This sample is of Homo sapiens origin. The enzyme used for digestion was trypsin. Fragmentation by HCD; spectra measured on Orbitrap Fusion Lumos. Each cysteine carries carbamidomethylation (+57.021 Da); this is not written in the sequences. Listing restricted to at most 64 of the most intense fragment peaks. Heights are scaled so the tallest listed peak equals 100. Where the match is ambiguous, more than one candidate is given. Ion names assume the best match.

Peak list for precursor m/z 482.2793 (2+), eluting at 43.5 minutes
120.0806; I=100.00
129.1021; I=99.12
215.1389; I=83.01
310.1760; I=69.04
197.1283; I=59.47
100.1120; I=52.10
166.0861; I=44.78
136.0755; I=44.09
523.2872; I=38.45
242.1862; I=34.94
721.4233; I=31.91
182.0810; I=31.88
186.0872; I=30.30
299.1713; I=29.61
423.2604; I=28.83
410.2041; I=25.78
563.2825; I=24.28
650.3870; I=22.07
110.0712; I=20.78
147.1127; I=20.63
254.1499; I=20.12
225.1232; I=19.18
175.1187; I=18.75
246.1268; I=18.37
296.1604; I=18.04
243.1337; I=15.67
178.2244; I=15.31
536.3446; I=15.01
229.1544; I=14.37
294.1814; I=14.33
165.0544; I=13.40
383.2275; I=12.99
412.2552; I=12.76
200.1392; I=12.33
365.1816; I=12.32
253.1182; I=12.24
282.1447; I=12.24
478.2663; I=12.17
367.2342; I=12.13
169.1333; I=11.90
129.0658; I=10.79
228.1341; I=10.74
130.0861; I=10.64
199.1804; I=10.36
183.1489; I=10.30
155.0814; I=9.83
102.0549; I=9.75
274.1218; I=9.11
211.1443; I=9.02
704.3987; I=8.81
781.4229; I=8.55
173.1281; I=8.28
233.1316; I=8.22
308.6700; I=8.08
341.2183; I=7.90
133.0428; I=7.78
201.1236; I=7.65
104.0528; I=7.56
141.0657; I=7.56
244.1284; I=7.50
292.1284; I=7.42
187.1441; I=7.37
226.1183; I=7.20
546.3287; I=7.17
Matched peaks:
182.08 y1+ +Y
310.18 y2+ +K
423.26 y3+ +L
536.34 y4+ +I
650.39 y5+ +N
721.42 y6+ +A
243.13 b2+ +EL
704.40 y6-NH3+
225.12 b2-H2O+
296.16 b3-H2O+
410.20 b4-H2O+
523.29 b5-H2O+
383.23 b7-NH3++
102.05 a1+
215.14 a2+
299.17 int. LAN
341.22 int. NIL
412.26 int. LANI
136.08 Imm-Y
First choice: ELANILKY
Estimated probability: 99%
Mods: none
Bonds covered: 6 of 7
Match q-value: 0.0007
Protein match: Transforming growth factor-beta-induced protein ig-h3 (TGFBI, Q15582)
Species: Homo sapiens
Precursor neutral mass: 962.544 Da